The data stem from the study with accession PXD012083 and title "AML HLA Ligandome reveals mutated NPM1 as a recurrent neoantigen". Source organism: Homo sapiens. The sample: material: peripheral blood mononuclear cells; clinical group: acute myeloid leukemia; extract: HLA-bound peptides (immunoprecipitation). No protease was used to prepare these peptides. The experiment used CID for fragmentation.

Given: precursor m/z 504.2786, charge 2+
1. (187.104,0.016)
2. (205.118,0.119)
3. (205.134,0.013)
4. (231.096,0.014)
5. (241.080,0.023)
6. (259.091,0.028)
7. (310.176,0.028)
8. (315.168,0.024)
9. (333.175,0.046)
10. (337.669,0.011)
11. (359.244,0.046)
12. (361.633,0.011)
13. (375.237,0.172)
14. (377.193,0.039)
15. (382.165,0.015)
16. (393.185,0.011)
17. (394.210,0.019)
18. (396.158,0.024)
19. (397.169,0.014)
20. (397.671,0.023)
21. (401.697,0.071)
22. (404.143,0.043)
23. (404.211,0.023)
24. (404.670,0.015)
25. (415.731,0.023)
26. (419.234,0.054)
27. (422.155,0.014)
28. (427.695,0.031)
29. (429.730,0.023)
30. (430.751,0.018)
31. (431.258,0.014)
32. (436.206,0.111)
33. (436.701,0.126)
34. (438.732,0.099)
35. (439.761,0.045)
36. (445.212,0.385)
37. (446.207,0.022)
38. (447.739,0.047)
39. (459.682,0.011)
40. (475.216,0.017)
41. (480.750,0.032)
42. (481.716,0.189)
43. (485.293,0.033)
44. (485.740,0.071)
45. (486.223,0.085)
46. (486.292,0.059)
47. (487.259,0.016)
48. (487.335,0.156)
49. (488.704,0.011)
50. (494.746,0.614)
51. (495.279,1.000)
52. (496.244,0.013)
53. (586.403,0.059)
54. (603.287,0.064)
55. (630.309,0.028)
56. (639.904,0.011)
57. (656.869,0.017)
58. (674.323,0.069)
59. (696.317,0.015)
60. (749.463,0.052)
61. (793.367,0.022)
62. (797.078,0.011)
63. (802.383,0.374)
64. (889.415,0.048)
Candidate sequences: {"EEYVKRAL": "99%"}
Formula: C45H74N12O14
Mass error: -2.1 ppm
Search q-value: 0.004
Source protein: Fructose-bisphosphate aldolase A (ALDOA, P04075)
Organism: Homo sapiens
Neutral mass: 1006.543 Da
Order taken from the database: R6-A7
Peak assignments: {"a2": 231.096, "b2-H2O": 241.080, "b2": 259.091, "y3": 359.244, "y6++": 375.237, "b6-H2O++": 394.210, "b3-H2O": 404.143, "b3": 422.155, "b7-H2O++": 429.730, "y7-H2O++": 430.751, "b7++": 438.732, "y7++": 439.761, "y4": 487.335, "precursor-H2O++": 495.279, "y5": 586.403, "y6": 749.463}
Likely interfering peptide: GRYPEAQSV [z=2] - y2 205.118, y3 333.175, b3 377.193, y4 404.211, b5 603.287, y6 630.309, b6 674.323, y7 793.367, b7 802.383, b8 889.415